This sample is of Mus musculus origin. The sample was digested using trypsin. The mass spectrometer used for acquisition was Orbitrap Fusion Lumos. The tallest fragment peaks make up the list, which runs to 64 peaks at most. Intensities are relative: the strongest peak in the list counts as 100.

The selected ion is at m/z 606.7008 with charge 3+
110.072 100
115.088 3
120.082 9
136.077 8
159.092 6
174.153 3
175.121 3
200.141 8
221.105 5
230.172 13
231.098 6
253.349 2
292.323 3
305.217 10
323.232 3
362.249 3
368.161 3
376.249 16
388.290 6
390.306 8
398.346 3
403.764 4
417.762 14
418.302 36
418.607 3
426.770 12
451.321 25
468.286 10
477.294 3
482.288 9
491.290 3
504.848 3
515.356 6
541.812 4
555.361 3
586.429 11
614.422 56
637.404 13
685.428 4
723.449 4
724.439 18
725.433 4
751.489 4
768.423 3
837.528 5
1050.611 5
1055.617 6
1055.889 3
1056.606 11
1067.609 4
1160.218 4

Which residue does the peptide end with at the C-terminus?
Lysine (K).

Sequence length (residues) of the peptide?
10 residues long.

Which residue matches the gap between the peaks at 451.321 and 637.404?
That is a gap of 186.083, so it matches tryptophan (W) (residue mass 186.079).

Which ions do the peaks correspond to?
imm(H) 110.07
imm(W) 159.09
int(TE) 231.10
whole tag 305.22
int(HTE) 368.16
b4++ 376.25
a1+ 390.31
b5-H2O++ 417.76
b1+ 418.30
b5++ 426.77
y1+ 451.32
b6-H2O++ 482.29
b6++ 491.29
b2+ 515.36
a3+ 586.43
b3+ 614.42
y2+ 637.40
y3+ 724.44
b4+ 751.49
y4+ 837.53
y6+ 1067.61

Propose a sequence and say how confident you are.
- [TMTpro]-LPVHTEISWK[TMTpro]: 0.99

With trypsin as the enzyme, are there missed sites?
No, none.

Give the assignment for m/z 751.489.
The signal at m/z 751.489 is annotated b4+: the first 4 residues (LPVH), charge 1+.

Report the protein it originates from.
Gem-associated protein 5 (Gemin5, Q8BX17), residues 536 to 545.